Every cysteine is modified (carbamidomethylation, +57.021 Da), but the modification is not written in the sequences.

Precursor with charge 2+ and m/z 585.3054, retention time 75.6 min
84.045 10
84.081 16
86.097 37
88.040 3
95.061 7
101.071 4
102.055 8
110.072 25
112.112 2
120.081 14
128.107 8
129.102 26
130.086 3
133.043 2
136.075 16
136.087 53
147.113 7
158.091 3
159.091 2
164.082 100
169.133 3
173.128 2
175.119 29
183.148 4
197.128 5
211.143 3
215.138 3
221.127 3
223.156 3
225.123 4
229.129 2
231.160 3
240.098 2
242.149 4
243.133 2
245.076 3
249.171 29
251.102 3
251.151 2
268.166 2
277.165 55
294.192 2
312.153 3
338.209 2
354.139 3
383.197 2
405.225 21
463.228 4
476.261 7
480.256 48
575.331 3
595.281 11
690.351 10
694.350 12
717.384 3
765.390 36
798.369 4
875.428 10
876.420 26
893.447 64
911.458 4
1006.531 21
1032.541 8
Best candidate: (+26)-HLQAVDYAAR [0.85]; something unlisted [0.15]
Mods: an acetaldehyde adduct on the N-terminus; Theoretical neutral mass: 1168.5989 Da; Error: -2.3 ppm; Backbone bonds with an ion: 7 of 9; From protein: Synaptic vesicle glycoprotein 2A (Sv2a, Q9JIS5); Location: 474-483; Species: Mus musculus; Measured neutral mass: 1168.596 Da; Residues the ladder does not order: Y7-A9
Ion assignments:
84.045 10 imm Q-NH3
84.081 16 ?
86.097 37 imm L/I
88.040 3 imm D
95.061 7 ?
101.071 4 imm Q
102.055 8 ?
110.072 25 imm H
112.112 2 ?
120.081 14 ?
128.107 8 ?
129.102 26 ?
130.086 3 ?
133.043 2 ?
136.075 16 imm Y
136.087 53 a1
147.113 7 ?
158.091 3 y1-NH3
159.091 2 ?
164.082 100 b1
169.133 3 ?
173.128 2 ?
175.119 29 y1
183.148 4 ?
197.128 5 ?
211.143 3 ?
215.138 3 ?
221.127 3 ?
223.156 3 ?
225.123 4 ?
229.129 2 y2-NH3
231.160 3 ?
240.098 2 ?
242.149 4 int. LQ
243.133 2 ?
245.076 3 ?
249.171 29 a2
251.102 3 ?
251.151 2 ?
268.166 2 ?
277.165 55 b2
294.192 2 ?
312.153 3 ?
338.209 2 ?
354.139 3 ?
383.197 2 y7^2+
405.225 21 b3
463.228 4 y4-NH3
476.261 7 b4
480.256 48 y4
575.331 3 b5
595.281 11 y5
690.351 10 b6
694.350 12 y6
717.384 3 ?
765.390 36 y7
798.369 4 ?
875.428 10 y8-H2O
876.420 26 y8-NH3
893.447 64 y8
911.458 4 ?
1006.531 21 y9
1032.541 8 ?

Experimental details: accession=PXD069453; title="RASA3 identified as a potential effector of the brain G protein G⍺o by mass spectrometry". Sampled organism(s): Mus musculus. Whole brain lysate pretreated with GDP or GTPγS; anti-Gαo or control IgG crosslinked-bead IP; short SDS-PAGE gel plug, in-gel trypsin digestion; nanoACQUITY UPLC C18, Q Exactive Plus DDA HCD. Experimental condition: material: whole brain lysate immunoprecipitate; treatment: anti-Gαo IP, GDP; dose: 100 µM nucleotide; extract: gel plug in-gel tryptic digest. Proteolytic enzyme: trypsin. MS used: Q Exactive Plus.